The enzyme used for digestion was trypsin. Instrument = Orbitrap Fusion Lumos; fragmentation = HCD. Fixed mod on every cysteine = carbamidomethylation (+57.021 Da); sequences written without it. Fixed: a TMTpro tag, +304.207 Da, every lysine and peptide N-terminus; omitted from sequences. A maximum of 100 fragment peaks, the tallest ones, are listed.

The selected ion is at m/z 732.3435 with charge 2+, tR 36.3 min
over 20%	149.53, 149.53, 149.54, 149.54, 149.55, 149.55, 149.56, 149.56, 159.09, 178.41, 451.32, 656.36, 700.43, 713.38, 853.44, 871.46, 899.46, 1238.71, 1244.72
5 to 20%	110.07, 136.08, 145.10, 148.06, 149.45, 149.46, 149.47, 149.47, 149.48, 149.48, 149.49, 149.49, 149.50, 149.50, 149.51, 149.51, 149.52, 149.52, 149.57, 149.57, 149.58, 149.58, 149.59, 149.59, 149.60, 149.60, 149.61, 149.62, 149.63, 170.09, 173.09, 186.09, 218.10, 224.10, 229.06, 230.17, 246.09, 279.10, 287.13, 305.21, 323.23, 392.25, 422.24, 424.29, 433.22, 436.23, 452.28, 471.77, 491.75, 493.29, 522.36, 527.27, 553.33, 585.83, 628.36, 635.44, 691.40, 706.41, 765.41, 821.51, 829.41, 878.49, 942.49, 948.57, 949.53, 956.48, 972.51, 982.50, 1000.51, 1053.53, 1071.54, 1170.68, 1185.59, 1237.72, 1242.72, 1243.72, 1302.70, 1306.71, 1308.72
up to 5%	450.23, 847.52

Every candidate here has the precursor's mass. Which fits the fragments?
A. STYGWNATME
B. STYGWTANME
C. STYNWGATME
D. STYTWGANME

B.

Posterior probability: 0.99
Matched peaks:
148.06 → y_1
279.10 → y_2
392.25 → b_1
493.29 → b_2
656.36 → b_3
713.38 → b_4
899.46 → b_5
1000.51 → b_6
1071.54 → b_7
1185.59 → b_8
982.50 → b_6-H2O
1053.53 → b_7-H2O
628.36 → a_3
871.46 → a_5
972.51 → a_6
136.08 → immonium Y
159.09 → immonium W
305.21 → whole tag